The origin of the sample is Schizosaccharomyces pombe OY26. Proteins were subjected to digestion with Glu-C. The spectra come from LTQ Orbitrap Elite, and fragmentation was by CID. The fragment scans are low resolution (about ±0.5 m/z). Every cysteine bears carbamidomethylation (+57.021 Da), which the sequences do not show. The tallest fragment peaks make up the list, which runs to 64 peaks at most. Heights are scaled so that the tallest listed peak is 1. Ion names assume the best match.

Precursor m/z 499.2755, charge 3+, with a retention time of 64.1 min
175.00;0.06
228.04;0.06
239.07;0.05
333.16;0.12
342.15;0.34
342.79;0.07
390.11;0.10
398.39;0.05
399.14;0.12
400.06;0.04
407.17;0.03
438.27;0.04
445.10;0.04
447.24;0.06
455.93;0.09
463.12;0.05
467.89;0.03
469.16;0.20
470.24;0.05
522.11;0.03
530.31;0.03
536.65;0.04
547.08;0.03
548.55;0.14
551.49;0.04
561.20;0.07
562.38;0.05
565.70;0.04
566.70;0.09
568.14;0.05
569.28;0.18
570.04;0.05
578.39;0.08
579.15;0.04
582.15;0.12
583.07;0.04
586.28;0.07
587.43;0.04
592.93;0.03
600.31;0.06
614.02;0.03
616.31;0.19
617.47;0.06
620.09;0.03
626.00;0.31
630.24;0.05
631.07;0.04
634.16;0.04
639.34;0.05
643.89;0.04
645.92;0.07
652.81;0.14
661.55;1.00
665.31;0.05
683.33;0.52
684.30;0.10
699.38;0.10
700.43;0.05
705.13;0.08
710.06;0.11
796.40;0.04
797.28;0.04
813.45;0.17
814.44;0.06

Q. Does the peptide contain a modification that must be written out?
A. None.

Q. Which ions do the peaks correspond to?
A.
y5 586.28
y6 +P 683.33
y6 2+ 342.15
y7 +N 797.28
y7 2+ 399.14
y10 2+ +KIV 569.28
y11 2+ +L 626.00
y12 2+ +A 661.55
b2 +SS 175.00
b6 600.31
b7 +V 699.38
b8 +N 813.45
b9 2+ +P 455.93
y6-H2O 665.31
y4-H2O or b5-H2O 469.16
y6 13C 684.30
b7 13C 700.43
b8 13C 814.44

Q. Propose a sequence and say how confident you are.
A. SSALKIVNPVTHTE 99%

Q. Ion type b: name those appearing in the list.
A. b2, b6, b7, b8 and b9.

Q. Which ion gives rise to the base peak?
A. mz=661.55; ion=y12 2+; description=the last 12 residues (ALKIVNPVTHTE), charge 2+

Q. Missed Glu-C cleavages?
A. No missed sites.

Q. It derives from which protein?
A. Eukaryotic translation initiation factor 4 gamma (tif471, Q10475), residues 474 to 487.